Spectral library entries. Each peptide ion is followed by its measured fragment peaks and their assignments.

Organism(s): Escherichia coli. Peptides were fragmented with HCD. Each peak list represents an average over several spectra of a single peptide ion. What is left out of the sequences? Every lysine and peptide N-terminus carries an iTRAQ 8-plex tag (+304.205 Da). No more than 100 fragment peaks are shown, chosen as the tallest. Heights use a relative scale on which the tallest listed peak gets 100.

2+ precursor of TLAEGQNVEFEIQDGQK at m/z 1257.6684
```
#1 101.07, 5 imm Q
#2 139.09, 17
#3 141.09, 13
#4 141.10, 16
#5 143.10, 28
#6 143.11, 9
#7 145.10, 31
#8 145.11, 19
#9 147.11, 27
#10 149.12, 20
#11 157.10, 5
#12 159.10, 5
#13 161.11, 6
#14 163.11, 14
#15 165.12, 5
#16 186.09, 4 int(GQ)
#17 188.11, 7
#18 201.18, 73
#19 203.19, 20
#20 205.19, 23
#21 219.20, 56
#22 221.20, 14
#23 223.20, 16
#24 251.14, 4
#25 277.12, 6 int(EF)
#26 301.12, 5 int(QDG)
#27 305.21, 29 intact tag
#28 344.17, 5
#29 362.23, 21
#30 362.27, 4
#31 388.25, 45
#32 401.19, 6
#33 406.26, 62 b1+
#34 411.17, 4
#35 429.18, 4 int(EGQN)
#36 451.32, 64 y1+
#37 473.34, 5
#38 475.32, 5
#39 491.35, 16 a2+
#40 501.34, 18 b2-H2O+
#41 519.35, 55 b2+
#42 562.38, 7 a3+
#43 579.38, 6 y2+
#44 590.38, 59 b3+
#45 636.40, 100 y3+
#46 691.43, 9 a4+
#47 719.43, 53 b4+
#48 751.43, 27 y4+
#49 776.45, 16 b5+
#50 793.48, 7
#51 861.47, 5 y5-H2O+
#52 862.46, 10 y5-NH3+
#53 876.51, 5 a6+
#54 879.49, 21 y5+
#55 904.51, 28 b6+
#56 992.57, 17 y6+
#57 1018.55, 39 b7+
#58 1089.62, 6 a8+
#59 1117.62, 28 b8+
#60 1121.61, 10 y7+
#61 1246.67, 29 b9+
#62 1268.68, 12 y8+
#63 1393.73, 11 b10+
#64 1397.71, 12 y9+
#65 1522.78, 24 b11+
#66 1610.83, 6 y11+
#67 1635.84, 10 b12+
#68 1763.91, 5 b13+
#69 1795.91, 8 y13+
#70 1878.92, 11 b14+
#71 2193.08, 6
#72 2210.11, 14
```
Confidence in the match: firm